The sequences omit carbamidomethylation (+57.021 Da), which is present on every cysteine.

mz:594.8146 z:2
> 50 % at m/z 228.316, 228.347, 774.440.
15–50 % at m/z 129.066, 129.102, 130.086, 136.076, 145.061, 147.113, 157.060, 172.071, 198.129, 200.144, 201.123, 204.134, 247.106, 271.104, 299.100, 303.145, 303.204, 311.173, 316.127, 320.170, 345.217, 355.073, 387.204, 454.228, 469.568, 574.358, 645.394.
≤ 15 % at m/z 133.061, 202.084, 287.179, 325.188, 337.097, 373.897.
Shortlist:
1. SGGNVEAATVVGK (very strong, 99%)
Mods: none
Formula: C49H85N15O19
Theoretical neutral mass: 1187.6146 Da
Precursor mass error: +0.0 ppm
Cleavages seen: 9 of 12
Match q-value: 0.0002
Source protein: Large ribosomal subunit protein uL18 (rplR, A0AAX2J210)
Organism: Kingella kingae
Order not shown by the fragments: S1-G2, A8-V10
Peaks accounted for: y8 (774.440), b4 (316.127), y2 (204.134), y1 (147.113), y3 (303.204), y1-H2O (129.102), b2 (145.061), y6 (574.358), y7 (645.394), b4-NH3 (299.100), y1-NH3 (130.086), b3 (202.084)

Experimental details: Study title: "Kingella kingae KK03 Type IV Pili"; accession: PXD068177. Organism: Kingella kingae PYKK081. Proteomic identification of proteins in purified type IV pili from wild-type Kingella kingae strain KK03, used to find the minor pilins that make up the pilus. A single pilus preparation was analysed; the rest of the study used genetics, adherence, motility and transformation assays. Sample conditions: strain: KK03; genotype: wild type; material: purified type IV pili; medium: chocolate agar. Digestion: trypsin. Tandem mass spectra were obtained on Orbitrap Exploris 480.